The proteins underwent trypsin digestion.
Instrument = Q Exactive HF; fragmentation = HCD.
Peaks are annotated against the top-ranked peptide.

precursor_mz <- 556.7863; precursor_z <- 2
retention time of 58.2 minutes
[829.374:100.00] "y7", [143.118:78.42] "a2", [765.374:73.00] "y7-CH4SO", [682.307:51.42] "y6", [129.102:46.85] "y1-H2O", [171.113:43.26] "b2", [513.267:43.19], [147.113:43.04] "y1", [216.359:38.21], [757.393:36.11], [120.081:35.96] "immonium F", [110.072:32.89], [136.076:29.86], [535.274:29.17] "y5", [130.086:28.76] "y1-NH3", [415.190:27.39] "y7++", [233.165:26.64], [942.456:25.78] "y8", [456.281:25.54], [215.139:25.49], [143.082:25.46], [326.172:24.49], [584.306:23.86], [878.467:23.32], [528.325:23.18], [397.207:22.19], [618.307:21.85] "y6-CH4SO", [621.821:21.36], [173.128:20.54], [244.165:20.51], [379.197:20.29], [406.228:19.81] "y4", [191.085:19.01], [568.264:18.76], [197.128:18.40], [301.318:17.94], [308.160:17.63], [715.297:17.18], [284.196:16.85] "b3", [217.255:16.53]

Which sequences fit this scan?
GLIFM(+15.99)ETSAK
Probability correct: 0.99
Other candidates: none in contention

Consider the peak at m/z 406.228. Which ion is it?
m/z 406.228 is identified as y4, representing the last 4 residues (TSAK), charge 1+.

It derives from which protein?
Ras-related protein Rab-2A (Rab2a, P53994), residues 142 to 151; number of other genes with the same peptide: 1.

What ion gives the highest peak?
Ion: y7. m/z: 829.374. Corresponds to the last 7 residues (FMETSAK), charge 1+.